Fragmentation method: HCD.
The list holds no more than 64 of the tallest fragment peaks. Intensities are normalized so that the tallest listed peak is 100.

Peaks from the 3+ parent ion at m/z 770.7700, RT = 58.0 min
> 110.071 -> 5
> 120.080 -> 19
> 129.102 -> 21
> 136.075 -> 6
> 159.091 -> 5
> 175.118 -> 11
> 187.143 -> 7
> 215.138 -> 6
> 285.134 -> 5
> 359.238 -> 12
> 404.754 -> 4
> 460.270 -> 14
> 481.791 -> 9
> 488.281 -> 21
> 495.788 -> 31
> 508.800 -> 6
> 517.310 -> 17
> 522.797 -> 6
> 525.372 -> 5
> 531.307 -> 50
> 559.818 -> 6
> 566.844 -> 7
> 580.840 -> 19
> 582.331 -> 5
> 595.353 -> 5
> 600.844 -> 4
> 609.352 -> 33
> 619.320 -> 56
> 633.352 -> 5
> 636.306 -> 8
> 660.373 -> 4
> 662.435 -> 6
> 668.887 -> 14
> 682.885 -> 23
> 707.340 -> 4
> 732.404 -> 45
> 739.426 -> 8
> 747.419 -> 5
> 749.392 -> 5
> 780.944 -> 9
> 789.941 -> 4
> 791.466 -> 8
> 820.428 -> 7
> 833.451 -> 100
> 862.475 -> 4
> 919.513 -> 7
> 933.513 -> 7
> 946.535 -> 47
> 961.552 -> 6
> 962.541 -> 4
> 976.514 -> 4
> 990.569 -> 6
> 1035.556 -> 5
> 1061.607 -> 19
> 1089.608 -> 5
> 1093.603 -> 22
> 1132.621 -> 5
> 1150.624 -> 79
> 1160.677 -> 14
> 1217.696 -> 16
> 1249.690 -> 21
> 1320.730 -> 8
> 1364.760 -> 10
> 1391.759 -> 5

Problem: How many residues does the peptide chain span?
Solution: It contains 21 residues.

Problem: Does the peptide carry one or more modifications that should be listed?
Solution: Nope.

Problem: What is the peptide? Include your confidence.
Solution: KLLGIHEQAAVGFLTLMEALR - firm

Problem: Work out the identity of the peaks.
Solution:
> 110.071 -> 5 [immonium H]
> 120.080 -> 19 [immonium F]
> 129.102 -> 21 [n/a]
> 136.075 -> 6 [n/a]
> 159.091 -> 5 [n/a]
> 175.118 -> 11 [y1]
> 187.143 -> 7 [LT-CO internal]
> 215.138 -> 6 [LT internal]
> 285.134 -> 5 [n/a]
> 359.238 -> 12 [y3]
> 404.754 -> 4 [n/a]
> 460.270 -> 14 [b8(2+)]
> 481.791 -> 9 [n/a]
> 488.281 -> 21 [y4]
> 495.788 -> 31 [b9(2+)]
> 508.800 -> 6 [n/a]
> 517.310 -> 17 [n/a]
> 522.797 -> 6 [b10-NH3(2+)]
> 525.372 -> 5 [b5]
> 531.307 -> 50 [b10(2+)]
> 559.818 -> 6 [n/a]
> 566.844 -> 7 [n/a]
> 580.840 -> 19 [b11(2+)]
> 582.331 -> 5 [n/a]
> 595.353 -> 5 [n/a]
> 600.844 -> 4 [n/a]
> 609.352 -> 33 [b12(2+)]
> 619.320 -> 56 [y5]
> 633.352 -> 5 [n/a]
> 636.306 -> 8 [n/a]
> 660.373 -> 4 [n/a]
> 662.435 -> 6 [b6]
> 668.887 -> 14 [n/a]
> 682.885 -> 23 [b13(2+)]
> 707.340 -> 4 [n/a]
> 732.404 -> 45 [y6]
> 739.426 -> 8 [b14(2+)]
> 747.419 -> 5 [n/a]
> 749.392 -> 5 [n/a]
> 780.944 -> 9 [b15-H2O(2+)]
> 789.941 -> 4 [n/a]
> 791.466 -> 8 [b7]
> 820.428 -> 7 [n/a]
> 833.451 -> 100 [y7]
> 862.475 -> 4 [n/a]
> 919.513 -> 7 [n/a]
> 933.513 -> 7 [n/a]
> 946.535 -> 47 [y8]
> 961.552 -> 6 [n/a]
> 962.541 -> 4 [n/a]
> 976.514 -> 4 [n/a]
> 990.569 -> 6 [b9]
> 1035.556 -> 5 [n/a]
> 1061.607 -> 19 [b10]
> 1089.608 -> 5 [n/a]
> 1093.603 -> 22 [y9]
> 1132.621 -> 5 [y10-H2O]
> 1150.624 -> 79 [y10]
> 1160.677 -> 14 [b11]
> 1217.696 -> 16 [b12]
> 1249.690 -> 21 [y11]
> 1320.730 -> 8 [y12]
> 1364.760 -> 10 [b13]
> 1391.759 -> 5 [y13]

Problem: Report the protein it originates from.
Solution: Ubiquitin carboxyl-terminal hydrolase MINDY-3 (MINDY3, Q9H8M7), residues 244 to 264.

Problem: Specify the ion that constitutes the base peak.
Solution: That's y7 at m/z 833.451, in other words the last 7 residues (TLMEALR), charge 1+.

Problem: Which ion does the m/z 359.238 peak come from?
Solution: What appears at m/z 359.238 is y3, namely the last 3 residues (ALR), charge 1+.